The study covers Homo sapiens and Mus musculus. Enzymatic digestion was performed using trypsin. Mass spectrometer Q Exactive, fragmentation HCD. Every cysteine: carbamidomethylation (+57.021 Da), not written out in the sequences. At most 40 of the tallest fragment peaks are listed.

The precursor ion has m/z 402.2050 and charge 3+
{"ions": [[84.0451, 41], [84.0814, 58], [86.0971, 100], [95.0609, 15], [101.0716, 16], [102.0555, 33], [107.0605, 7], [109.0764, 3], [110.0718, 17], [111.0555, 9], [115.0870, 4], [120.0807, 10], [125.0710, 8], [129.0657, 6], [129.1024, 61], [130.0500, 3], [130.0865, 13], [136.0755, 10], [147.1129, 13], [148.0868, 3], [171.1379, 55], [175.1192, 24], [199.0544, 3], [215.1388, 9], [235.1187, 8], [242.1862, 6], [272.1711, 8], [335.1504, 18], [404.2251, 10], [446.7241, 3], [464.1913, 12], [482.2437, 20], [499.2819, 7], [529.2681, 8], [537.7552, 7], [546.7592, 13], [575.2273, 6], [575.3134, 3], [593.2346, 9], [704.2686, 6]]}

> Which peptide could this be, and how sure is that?
1. LKQLEEECR, 99%

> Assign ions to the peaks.
84.0451 is imm. E-H2O; 84.0814 is imm. K-NH3; 86.0971 is imm. L/I; 101.0716 is imm. Q; 102.0555 is imm. E; 175.1192 is y1; 242.1862 is b2; 335.1504 is y2; 464.1913 is y3; 575.2273 is y4-H2O; 593.2346 is y4; 704.2686 is y5-H2O

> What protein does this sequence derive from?
Actin filament-associated protein 1 (AFAP1, Q8N556, Homo sapiens), residues 615 to 623.

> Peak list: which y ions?
y1, y2, y3 and y4.

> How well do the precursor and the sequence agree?
Compared with the calculated m/z (402.2045), the error amounts to +1.2 ppm.